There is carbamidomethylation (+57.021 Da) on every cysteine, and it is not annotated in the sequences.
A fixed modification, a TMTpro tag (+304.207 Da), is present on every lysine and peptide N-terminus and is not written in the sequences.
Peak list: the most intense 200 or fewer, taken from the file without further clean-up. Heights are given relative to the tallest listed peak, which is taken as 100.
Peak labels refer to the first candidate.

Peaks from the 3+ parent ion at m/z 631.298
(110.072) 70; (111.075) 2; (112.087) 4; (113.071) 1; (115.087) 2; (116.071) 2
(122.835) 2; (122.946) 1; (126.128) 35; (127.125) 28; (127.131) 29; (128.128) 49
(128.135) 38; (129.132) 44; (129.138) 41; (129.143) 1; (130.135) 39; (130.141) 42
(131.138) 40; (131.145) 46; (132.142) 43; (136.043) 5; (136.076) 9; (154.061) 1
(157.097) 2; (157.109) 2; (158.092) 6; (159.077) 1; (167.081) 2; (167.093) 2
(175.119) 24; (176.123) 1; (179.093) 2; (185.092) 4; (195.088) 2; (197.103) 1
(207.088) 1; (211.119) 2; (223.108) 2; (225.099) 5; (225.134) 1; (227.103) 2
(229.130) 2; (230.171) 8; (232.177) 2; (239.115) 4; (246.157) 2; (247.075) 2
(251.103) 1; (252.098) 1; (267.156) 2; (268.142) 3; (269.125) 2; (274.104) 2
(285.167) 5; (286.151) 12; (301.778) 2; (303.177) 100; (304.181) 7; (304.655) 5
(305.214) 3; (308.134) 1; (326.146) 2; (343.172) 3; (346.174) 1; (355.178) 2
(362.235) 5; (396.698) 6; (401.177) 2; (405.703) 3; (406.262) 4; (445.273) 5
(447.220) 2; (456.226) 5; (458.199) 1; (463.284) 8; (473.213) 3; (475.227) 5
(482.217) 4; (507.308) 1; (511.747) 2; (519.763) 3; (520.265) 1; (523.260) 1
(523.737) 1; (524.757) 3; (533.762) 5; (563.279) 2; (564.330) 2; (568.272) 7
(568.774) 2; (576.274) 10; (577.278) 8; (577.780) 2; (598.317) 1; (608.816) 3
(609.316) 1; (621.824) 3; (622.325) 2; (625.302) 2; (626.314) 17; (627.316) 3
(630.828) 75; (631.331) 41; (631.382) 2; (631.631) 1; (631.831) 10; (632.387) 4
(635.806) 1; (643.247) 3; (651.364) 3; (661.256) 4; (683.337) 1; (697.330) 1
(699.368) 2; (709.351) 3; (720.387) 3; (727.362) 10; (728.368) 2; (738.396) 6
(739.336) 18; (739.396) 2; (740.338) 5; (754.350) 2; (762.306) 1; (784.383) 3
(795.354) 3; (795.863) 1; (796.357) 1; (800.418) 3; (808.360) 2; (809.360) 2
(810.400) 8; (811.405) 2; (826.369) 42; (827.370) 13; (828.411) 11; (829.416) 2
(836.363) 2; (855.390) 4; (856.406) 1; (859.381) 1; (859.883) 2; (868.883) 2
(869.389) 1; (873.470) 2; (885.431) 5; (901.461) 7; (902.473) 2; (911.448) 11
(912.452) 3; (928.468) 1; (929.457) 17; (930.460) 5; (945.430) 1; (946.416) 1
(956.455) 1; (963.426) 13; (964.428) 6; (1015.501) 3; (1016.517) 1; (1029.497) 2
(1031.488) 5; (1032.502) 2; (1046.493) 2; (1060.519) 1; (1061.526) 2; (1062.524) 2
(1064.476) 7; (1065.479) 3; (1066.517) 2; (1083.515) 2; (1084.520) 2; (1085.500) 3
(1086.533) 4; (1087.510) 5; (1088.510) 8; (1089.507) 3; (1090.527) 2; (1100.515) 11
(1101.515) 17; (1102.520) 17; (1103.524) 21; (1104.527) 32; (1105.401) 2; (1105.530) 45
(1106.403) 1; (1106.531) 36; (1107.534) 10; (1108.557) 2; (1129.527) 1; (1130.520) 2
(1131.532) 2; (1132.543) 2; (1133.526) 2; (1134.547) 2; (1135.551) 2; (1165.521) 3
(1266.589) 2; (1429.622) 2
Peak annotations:
* 175.119 = y1
* 303.177 = y2
* 475.227 = y4
* 576.274 = y5
* 739.336 = y6
* 826.369 = y7
* 963.426 = y8
* 482.217 = y8^2+
* 1064.476 = y9
* 1165.521 = y10
* 362.235 = b1
* 463.284 = b2
* 626.314 = b3
* 727.362 = b4
* 828.411 = b5
* 929.457 = b6
* 1066.517 = b7
* 533.762 = b7^2+
* 795.354 = b12^2+
* 859.381 = b13^2+
* 157.109 = y1-H2O
* 158.092 = y1-NH3
* 285.167 = y2-H2O
* 286.151 = y2-NH3
* 401.177 = y3-NH3
* 458.199 = y4-NH3
* 808.360 = y7-H2O
* 473.213 = y8-H2O^2+
* 523.737 = y9-H2O^2+
* 445.273 = b2-H2O
* 709.351 = b4-H2O
* 810.400 = b5-H2O
* 911.448 = b6-H2O
* 524.757 = b7-H2O^2+
* 568.272 = b8-H2O^2+
* 598.317 = a3
* 699.368 = a4
* 800.418 = a5
* 901.461 = a6
* 159.077 = internal-TG
* 197.103 = internal-HS-CO
* 207.088 = internal-HS-H2O
* 211.119 = internal-TH-CO
* 223.108 = internal-SY-CO
* 225.099 = internal-HS
* 239.115 = internal-TH
* 251.103 = internal-SY
* 274.104 = internal-TGD
* 308.134 = internal-THS-H2O
* 326.146 = internal-THS
* 110.072 = Imm-H
* 112.087 = Imm-R-NH3
* 136.076 = Imm-Y
* 305.214 = whole tag
* 126.128 = tag reporter
* 127.125 = tag reporter
* 127.131 = tag reporter
* 128.128 = tag reporter
* 128.135 = tag reporter
* 129.132 = tag reporter
* 129.138 = tag reporter
* 129.143 = tag reporter
* 130.135 = tag reporter
* 130.141 = tag reporter
* 131.138 = tag reporter
* 131.145 = tag reporter
* 132.142 = tag reporter
* 111.075 = Imm-H isotope
* 176.123 = y1 isotope
* 304.181 = y2 isotope
* 568.774 = b8-H2O^2+ isotope
* 577.278 = y5 isotope
* 627.316 = b3 isotope
* 728.368 = b4 isotope
* 740.338 = y6 isotope
* 809.360 = y7-H2O isotope
* 811.405 = b5-H2O isotope
* 827.370 = y7 isotope
* 829.416 = b5 isotope
* 859.883 = b13^2+ isotope
* 912.452 = b6-H2O isotope
* 930.460 = b6 isotope
* 964.428 = y8 isotope
* 1065.479 = y9 isotope
Match: GTM[+31.9898]TTTHSYTGDQR (0.90)
PTMs: dioxidation on M3
Bonds covered: 12 of 13

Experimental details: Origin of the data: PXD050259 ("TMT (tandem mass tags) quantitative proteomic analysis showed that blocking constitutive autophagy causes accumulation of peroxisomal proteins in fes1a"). The sample was prepared from Arabidopsis thaliana. Sample conditions: material: seedlings; medium: MS solid medium. Proteins were digested with trypsin. MS instrument: Q Exactive HF | fragmentation: HCD.